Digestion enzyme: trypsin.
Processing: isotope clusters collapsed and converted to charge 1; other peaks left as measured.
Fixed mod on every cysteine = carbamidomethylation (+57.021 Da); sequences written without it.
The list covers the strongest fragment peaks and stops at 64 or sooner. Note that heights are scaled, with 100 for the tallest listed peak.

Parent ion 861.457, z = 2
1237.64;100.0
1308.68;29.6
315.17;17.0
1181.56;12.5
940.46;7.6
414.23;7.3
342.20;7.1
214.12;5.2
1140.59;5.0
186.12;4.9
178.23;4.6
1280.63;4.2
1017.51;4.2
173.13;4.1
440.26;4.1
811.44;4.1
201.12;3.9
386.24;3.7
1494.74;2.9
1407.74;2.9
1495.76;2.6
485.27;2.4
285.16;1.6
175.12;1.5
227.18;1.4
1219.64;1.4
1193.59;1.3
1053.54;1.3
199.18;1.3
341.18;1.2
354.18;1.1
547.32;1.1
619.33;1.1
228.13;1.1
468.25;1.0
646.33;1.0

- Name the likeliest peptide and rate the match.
  SLNVAPSIETYTATVR, 99%

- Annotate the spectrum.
  175.12  y1
547.32  y5
811.44  y7
940.46  y8
1053.54  y9
1140.59  y10
1237.64  y11
619.33  y11^2+
1308.68  y12
1407.74  y13
201.12  b2
315.17  b3
414.23  b4
485.27  b5
1219.64  y11-H2O
646.33  y12-NH3^2+
468.25  b5-NH3
173.13  a2
386.24  a4
186.12  internal NV-CO
214.12  internal NV
228.13  internal LN
285.16  internal NVA

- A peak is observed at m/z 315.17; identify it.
  The identity of the m/z 315.17 peak is b3: the first 3 residues (SLN), charge 1+.

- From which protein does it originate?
  Leucine-rich PPR motif-containing protein, mitochondrial-like (LOC113501818, A0A7E5WDZ9, Trichoplusia ni), residues 262 to 277.

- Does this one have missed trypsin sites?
  Zero missed sites.